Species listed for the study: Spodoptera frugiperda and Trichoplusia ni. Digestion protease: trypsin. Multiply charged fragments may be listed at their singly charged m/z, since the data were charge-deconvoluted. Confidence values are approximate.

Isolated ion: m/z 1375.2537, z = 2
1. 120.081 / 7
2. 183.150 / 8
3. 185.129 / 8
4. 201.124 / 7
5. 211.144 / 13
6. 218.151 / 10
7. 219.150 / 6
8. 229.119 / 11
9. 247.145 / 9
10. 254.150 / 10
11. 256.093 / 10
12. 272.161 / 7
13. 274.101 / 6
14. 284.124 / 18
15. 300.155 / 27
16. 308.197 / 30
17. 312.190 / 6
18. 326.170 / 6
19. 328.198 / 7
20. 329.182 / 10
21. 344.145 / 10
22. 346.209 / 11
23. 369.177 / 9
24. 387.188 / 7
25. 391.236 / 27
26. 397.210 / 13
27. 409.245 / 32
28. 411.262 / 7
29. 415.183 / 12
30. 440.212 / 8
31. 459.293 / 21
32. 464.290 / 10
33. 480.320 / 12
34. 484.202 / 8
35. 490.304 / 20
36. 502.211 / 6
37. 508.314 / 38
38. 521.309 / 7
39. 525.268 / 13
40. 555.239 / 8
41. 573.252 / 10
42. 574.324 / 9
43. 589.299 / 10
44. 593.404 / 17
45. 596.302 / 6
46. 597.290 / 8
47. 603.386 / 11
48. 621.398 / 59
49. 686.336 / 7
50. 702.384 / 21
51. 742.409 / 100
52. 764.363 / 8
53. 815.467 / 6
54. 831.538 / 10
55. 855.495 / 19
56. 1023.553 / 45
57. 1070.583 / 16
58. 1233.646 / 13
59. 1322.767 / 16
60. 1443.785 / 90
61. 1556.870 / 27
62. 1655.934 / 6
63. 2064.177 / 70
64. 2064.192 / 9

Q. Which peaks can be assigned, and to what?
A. y2 +AK at 218.15 | y3 +Q at 346.21 | y4 +L at 459.29 | y5 +D at 574.32 | y7 +PA at 742.41 | y8 +L at 855.50 | y10 +SQ at 1070.58 | y11 +Y at 1233.65 | y13 +PI at 1443.79 | y14 +L at 1556.87 | y15 +V at 1655.93 | y19 at 2064.18 | b2 +LA at 185.13 | b3 +D at 300.16 | b7 at 686.34 | y2-17 at 201.12 | y3-18 at 328.20 | y3-17 at 329.18 | b6-18 at 597.29 | a3 at 272.16 | int(PL-28) at 183.15 | int(PL) at 211.14 | int(DL) at 229.12 | int(DSA-18) at 256.09 | int(DSA) at 274.10 | int(PAD) at 284.12 | int(PPL) at 308.20 | int(PLT) at 312.19 | int(DLD) at 344.15 | int(LDSA) at 387.19 | int(LPAD) at 397.21 | int(PPLT) at 409.25 | int(PLTV) at 411.26 | int(ADLD) at 415.18 | int(PPLTV) at 508.31 | int(PADLQ) at 525.27 | int(PIYSQ) at 589.30 | int(PADLQA) at 596.30 | int(PPLTVL) at 621.40 | int(PIYSQL) at 702.38

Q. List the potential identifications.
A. LADLDSAPPLTVLPIYSQLPADLQAK
ID confidence: 0.99

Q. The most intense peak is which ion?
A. That peak, m/z 742.409, is y7: the last 7 residues (PADLQAK), charge 1+.

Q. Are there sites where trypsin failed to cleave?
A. Missed sites: 0.

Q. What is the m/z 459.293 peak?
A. For m/z 459.293, the assignment is y4: the last 4 residues (LQAK), charge 1+.